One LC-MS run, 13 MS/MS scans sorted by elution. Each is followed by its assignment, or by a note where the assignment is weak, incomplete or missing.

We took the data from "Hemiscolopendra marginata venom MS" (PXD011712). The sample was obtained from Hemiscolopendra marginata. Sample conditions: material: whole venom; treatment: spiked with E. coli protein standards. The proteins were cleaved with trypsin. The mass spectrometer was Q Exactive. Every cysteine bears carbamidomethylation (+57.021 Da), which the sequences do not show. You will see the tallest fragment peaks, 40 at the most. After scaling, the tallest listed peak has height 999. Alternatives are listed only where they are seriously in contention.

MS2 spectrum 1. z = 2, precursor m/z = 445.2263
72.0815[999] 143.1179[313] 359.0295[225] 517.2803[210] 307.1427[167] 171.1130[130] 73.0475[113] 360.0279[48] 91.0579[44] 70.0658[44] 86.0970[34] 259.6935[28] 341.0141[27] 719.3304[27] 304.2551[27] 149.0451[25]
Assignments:
307.1427	y2 +CK
517.2803	y4 +PI
719.3304	y6 +SD
171.1130	b2 +VA
143.1179	a2
70.0658	imm(P)
72.0815	imm(V)
86.0970	imm(L/I)
Interpretation: VASDPICK (fairly high)
Modified residues: only the fixed ones
Backbone bonds with an ion: 3 of 7
Observed mass: 888.438 Da
Residues whose order the peaks leave open: V1-A2, S3-D4, P5-I6, C7-K8

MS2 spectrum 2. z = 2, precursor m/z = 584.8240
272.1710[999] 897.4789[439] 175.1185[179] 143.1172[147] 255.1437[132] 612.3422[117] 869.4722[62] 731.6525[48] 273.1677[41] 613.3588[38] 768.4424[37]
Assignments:
175.1185	y1 +R
272.1710	y2 +P
613.3588	y5 +VIE
768.4424	b7
897.4789	b8 +E
255.1437	y2-NH3
143.1172	a2
Interpretation: AVDNRVIEPR (fairly high)
Modified residues: none
Backbone bonds with an ion: 4 of 9
Observed mass: 1167.633 Da
Residues whose order the peaks leave open: A1-R5, V6-I7

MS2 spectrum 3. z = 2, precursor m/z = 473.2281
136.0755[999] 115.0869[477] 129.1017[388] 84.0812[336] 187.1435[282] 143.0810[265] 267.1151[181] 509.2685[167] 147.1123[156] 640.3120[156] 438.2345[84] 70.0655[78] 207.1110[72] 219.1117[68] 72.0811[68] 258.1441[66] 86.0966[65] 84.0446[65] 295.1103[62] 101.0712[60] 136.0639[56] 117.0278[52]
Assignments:
147.1123	y1 +K
438.2345	y3 +YQ
509.2685	y4 +A
640.3120	y5 +M
143.0810	b2 +AA
129.1017	y1-H2O
258.1441	y2-NH3
115.0869	a2
267.1151	internal-YM-CO
295.1103	internal-YM
84.0446	imm(Q-NH3)
84.0812	imm(K-NH3)
101.0712	imm(Q)
136.0755	imm(Y)
Interpretation: AAYMAYQK (high)
Modified residues: none
Backbone bonds with an ion: 5 of 7
Observed mass: 944.442 Da
Residues whose order the peaks leave open: Y6-Q7

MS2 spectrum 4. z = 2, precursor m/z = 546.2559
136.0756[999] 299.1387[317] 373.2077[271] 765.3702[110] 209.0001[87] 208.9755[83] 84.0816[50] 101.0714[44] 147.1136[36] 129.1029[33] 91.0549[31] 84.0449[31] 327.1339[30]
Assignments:
147.1136	y1 +K
373.2077	y3 +PE
765.3702	y6 +YTQ
327.1339	b2 +YY
129.1029	y1-H2O
299.1387	a2
84.0449	imm(E-H2O)
84.0816	imm(K-NH3)
101.0714	imm(Q)
136.0756	imm(Y)
Interpretation: YYYTQPEK (fairly high)
Modified residues: none
Backbone bonds with an ion: 3 of 7
Observed mass: 1090.497 Da
Residues whose order the peaks leave open: Y3-Q5, P6-E7

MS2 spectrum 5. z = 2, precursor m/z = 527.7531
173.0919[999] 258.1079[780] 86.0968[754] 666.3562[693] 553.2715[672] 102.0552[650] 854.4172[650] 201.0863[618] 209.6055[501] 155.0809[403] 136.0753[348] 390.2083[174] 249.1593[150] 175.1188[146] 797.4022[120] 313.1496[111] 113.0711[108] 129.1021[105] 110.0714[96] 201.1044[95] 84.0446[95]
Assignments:
175.1188	y1 +R
390.2083	y3 +TN
553.2715	y4 +Y
666.3562	y5 +L
797.4022	y6 +M
854.4172	y7 +G
201.0863	b2 +AE
258.1079	b3 +G
173.0919	a2
84.0446	imm(E-H2O)
86.0968	imm(L/I)
102.0552	imm(E)
136.0753	imm(Y)
Interpretation: AEGMLYTNR (high)
Modified residues: none
Backbone bonds with an ion: 6 of 8
Observed mass: 1053.492 Da
Residues whose order the peaks leave open: A1-E2, T7-N8

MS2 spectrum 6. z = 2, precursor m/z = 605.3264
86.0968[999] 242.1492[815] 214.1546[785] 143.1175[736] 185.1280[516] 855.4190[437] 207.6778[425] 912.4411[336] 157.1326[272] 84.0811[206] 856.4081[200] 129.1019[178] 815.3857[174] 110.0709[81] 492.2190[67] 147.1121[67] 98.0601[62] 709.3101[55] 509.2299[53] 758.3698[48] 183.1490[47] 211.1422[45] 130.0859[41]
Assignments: no assignments
Interpretation: no confident match
Observed mass: 1208.638 Da

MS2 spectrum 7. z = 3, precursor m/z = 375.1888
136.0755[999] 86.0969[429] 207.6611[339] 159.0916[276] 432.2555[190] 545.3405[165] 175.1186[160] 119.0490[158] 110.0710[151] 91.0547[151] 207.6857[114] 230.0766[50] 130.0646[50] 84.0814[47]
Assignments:
175.1186	y1 +R
432.2555	y3 +KE
545.3405	y4 +L
230.0766	internal-DN
84.0814	imm(K-NH3)
86.0969	imm(L/I)
136.0755	imm(Y)
159.0916	imm(W)
Interpretation: YDNWLKER (fairly high)
Modified residues: none
Backbone bonds with an ion: 3 of 7
Observed mass: 1122.545 Da
Residues whose order the peaks leave open: Y1-W4, K6-E7

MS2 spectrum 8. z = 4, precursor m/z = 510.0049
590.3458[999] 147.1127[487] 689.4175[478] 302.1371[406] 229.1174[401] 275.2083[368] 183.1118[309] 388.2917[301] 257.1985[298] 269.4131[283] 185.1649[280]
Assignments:
147.1127	y1 +K
275.2083	y2 +K
388.2917	y3 +I
590.3458	y5 +SD
689.4175	y6 +V
229.1174	b2 +ID
257.1985	y2-H2O
Interpretation: IDMKDNSPSQTMVSDIKK (fairly high)
Modified residues: none
Backbone bonds with an ion: 6 of 17
Observed mass: 2035.990 Da
Residues whose order the peaks leave open: I1-D2, M3-M12, S14-D15

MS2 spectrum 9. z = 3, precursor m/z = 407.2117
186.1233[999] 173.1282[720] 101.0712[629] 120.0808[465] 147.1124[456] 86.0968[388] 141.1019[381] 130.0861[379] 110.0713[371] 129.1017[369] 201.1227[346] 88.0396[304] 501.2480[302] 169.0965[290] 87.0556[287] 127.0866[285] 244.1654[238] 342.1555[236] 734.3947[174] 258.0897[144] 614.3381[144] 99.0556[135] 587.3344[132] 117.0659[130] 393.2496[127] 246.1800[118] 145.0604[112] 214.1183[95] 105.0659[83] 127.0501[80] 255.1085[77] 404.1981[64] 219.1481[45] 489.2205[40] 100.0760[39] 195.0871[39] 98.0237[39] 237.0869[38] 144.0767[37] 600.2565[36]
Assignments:
147.1124	y1 +K
246.1800	y2 +V
393.2496	y3 +F
587.3344	y5 +GH
734.3947	y6 +F
214.1183	b2 +NV
129.1017	y1-H2O
130.0861	y1-NH3
87.0556	a1
186.1233	a2
342.1555	internal-FGH
489.2205	internal-FGHF
101.0712	imm(Q)
110.0713	imm(H)
120.0808	imm(F)
Interpretation: NVGSQFGHFVK (high)
Modified residues: none
Backbone bonds with an ion: 6 of 10
Observed mass: 1218.613 Da
Residues whose order the peaks leave open: N1-V2, G3-Q5, G7-H8

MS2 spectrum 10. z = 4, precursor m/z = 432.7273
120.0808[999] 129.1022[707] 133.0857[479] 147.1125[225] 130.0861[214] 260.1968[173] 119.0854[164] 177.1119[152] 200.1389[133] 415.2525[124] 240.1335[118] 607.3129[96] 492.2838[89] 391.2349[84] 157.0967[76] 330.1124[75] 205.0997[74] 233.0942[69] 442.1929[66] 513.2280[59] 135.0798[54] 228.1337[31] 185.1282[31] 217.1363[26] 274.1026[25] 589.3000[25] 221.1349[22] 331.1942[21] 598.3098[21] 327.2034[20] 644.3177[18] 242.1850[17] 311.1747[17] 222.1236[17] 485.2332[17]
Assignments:
147.1125	y1 +K
260.1968	y2 +L
391.2349	y3 +M
492.2838	y4 +T
607.3129	y5 +D
644.3177	b6
129.1022	y1-H2O
130.0861	y1-NH3
242.1850	y2-H2O
589.3000	y5-H2O
240.1335	b2-H2O
442.1929	b4-H2O
513.2280	b5-H2O
185.1282	internal-AI
205.0997	internal-TM-CO
233.0942	internal-TM
274.1026	internal-SDA
331.1942	internal-KTT
120.0808	imm(F)
Interpretation: EKSDAIKTTFDTMLK (fairly high)
Modified residues: none
Backbone bonds with an ion: 6 of 14
Observed mass: 1726.880 Da
Residues whose order the peaks leave open: E1-I6, K7-F10

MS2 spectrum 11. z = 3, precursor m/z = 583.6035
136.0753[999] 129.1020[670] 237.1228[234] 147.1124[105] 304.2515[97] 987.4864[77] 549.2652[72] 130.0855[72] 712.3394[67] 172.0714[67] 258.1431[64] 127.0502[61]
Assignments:
147.1124	y1 +K
549.2652	y4 +CIE
712.3394	y5 +Y
987.4864	y7 +KF
172.0714	b2 +NG
129.1020	y1-H2O
130.0855	y1-NH3
258.1431	y2-H2O
136.0753	imm(Y)
Interpretation: NGYTYYKFYCIEK (fairly high)
Modified residues: only the fixed ones
Backbone bonds with an ion: 5 of 12
Observed mass: 1747.789 Da
Residues whose order the peaks leave open: N1-G2, Y3-Y6, K7-F8, C10-E12

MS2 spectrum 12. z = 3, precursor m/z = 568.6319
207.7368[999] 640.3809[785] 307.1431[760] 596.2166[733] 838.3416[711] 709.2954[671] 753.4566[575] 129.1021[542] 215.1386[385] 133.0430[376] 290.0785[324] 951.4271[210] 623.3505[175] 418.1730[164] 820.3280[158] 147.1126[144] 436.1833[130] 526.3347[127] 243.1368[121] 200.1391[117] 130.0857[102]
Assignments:
147.1126	y1 +K
307.1431	y2 +C
436.1833	y3 +E
596.2166	y4 +C
709.2954	y5 +I
838.3416	y6 +E
951.4271	y7 +L
526.3347	b5
640.3809	b6 +N
753.4566	b7 +I
129.1021	y1-H2O
130.0857	y1-NH3
418.1730	y3-H2O
820.3280	y6-H2O
623.3505	b6-NH3
290.0785	internal-CE
133.0430	imm(C(cam))
Interpretation: NKIGINILEICECK (high)
Modified residues: only the fixed ones
Backbone bonds with an ion: 9 of 13
Observed mass: 1702.874 Da
Residues whose order the peaks leave open: N1-I5

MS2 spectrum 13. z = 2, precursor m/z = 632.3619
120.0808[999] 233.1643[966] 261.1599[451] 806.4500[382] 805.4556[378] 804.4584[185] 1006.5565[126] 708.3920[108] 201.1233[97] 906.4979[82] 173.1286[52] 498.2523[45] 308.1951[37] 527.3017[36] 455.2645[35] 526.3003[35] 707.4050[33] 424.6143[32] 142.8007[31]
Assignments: no assignments
Interpretation: not identified
Observed mass: 1262.709 Da